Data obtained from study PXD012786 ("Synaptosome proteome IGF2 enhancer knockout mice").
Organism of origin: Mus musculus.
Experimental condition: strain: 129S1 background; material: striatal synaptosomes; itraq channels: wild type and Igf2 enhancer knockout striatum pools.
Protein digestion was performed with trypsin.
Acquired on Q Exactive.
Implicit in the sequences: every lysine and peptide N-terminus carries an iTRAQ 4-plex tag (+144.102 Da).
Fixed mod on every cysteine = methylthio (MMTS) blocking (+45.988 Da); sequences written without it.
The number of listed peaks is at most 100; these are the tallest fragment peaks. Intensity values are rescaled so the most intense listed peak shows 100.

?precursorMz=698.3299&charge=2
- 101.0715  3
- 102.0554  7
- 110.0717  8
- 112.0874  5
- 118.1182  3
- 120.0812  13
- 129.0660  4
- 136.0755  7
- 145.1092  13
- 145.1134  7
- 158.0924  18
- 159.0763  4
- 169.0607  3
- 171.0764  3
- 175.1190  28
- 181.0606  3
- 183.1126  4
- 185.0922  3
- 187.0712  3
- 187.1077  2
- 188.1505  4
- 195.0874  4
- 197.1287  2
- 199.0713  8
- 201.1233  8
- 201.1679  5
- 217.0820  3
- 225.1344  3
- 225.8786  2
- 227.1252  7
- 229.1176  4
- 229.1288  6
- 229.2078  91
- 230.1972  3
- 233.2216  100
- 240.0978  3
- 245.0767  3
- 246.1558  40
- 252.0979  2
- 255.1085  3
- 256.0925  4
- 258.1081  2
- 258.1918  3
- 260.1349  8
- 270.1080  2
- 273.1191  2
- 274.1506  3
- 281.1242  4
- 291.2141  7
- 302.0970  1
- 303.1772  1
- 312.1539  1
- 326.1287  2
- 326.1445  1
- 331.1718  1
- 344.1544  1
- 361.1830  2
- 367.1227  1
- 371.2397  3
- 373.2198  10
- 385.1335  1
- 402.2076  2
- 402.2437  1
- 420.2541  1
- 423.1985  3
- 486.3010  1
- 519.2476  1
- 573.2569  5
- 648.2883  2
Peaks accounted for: y1 = 175.1190; y2 = 246.1558; y3 = 361.1830; y5 = 519.2476; y5 2+ = 260.1349; y6 = 648.2883; b1 = 258.1918; b2 = 373.2198; b3 = 486.3010; y1-NH3 = 158.0924; y2-NH3 = 229.1288; y3-NH3 = 344.1544; a1 = 230.1972; int. DEG = 302.0970; imm. E = 102.0554; imm. R-NH3 = 112.0874; whole tag = 145.1092
Peptide: LDLM[Oxidation]DEGTDAR
Estimated confidence: 99%
Competing matches: none close
Modified residues: oxidation on M4
Matched intensity: 29%
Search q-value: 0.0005
Neutral mass: 1394.645 Da
Order not shown by the fragments: M4-D5, G7-T8